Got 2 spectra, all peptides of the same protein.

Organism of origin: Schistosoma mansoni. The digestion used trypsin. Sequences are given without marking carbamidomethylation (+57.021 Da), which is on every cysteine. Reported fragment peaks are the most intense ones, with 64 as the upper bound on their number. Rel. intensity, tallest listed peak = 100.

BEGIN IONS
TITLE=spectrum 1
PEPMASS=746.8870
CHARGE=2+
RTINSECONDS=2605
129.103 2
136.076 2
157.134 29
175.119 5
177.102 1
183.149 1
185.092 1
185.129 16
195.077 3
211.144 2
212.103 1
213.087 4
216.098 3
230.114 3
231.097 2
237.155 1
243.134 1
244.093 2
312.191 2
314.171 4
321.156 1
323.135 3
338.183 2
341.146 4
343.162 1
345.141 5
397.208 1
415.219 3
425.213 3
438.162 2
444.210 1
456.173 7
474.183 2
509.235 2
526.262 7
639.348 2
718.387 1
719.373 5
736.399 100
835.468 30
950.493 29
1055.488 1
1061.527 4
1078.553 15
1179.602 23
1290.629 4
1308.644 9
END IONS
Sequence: AIETQDVPITSYR - high, 99%
Fragment ions: {"y1": 175.119, "y2": 338.183, "y3": 425.213, "y4": 526.262, "y5": 639.348, "y6": 736.399, "y7": 835.468, "y8": 950.493, "y9": 1078.553, "y10": 1179.602, "y11": 1308.644, "b2": 185.129, "b3": 314.171, "b4": 415.219, "y2-17": 321.156, "y4-17": 509.235, "y6-18": 718.387, "y6-17": 719.373, "y9-17": 1061.527, "y11-18": 1290.629, "b4-18": 397.208, "a2": 157.134, "internal-PI-28": 183.149, "internal-PI": 211.144, "internal-TQ-18": 212.103, "internal-ET-18": 213.087, "internal-QD-28": 216.098, "internal-TQ": 230.114, "internal-ET": 231.097, "internal-IE": 243.134, "internal-QD": 244.093, "internal-PIT": 312.191, "internal-QDV": 343.162, "internal-TQD": 345.141, "internal-TQDV": 444.210, "internal-ETQD": 474.183, "imm. Y": 136.076}

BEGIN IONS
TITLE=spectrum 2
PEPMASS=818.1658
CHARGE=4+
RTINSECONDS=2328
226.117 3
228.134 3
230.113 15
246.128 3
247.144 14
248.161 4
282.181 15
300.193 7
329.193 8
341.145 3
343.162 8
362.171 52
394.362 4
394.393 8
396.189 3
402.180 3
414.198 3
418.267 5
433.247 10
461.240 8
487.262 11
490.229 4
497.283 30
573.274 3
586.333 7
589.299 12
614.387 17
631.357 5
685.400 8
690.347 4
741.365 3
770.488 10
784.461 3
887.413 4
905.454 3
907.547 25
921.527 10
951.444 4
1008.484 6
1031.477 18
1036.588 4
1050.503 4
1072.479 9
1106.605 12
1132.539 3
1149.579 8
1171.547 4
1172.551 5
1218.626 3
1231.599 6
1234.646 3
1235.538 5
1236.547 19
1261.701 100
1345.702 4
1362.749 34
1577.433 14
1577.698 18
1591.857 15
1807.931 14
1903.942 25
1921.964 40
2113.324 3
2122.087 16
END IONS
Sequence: VFDVQTQSGSVTVNSETQTPQEHRPVVATK - high, 99%
Fragment ions: {"y2": 248.161, "y4": 418.267, "y6": 614.387, "y7": 770.488, "y8": 907.547, "y9": 1036.588, "y11": 1261.701, "y11(2+)": 631.357, "y12": 1362.749, "y14": 1591.857, "y16": 1807.931, "y17": 1921.964, "y19": 2122.087, "b2": 247.144, "b3": 362.171, "b4": 461.240, "b5": 589.299, "b6": 690.347, "b10-18": 1031.477, "b12-18": 1231.599, "a4": 433.247, "internal-PQ": 226.117, "internal-VQ": 228.134, "internal-QT": 230.113, "internal-DVQ": 343.162, "internal-FDVQ": 490.229}
Further peaks fit a co-eluting peptide: VSLVYGQM(ox)NEPPGAR, charge 2, m/z 817.40; its peaks: b3 300.193, y5 497.283, b9 1008.484, y10 1072.479

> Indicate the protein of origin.
SH3_10 domain-containing protein (A0A5K4F489).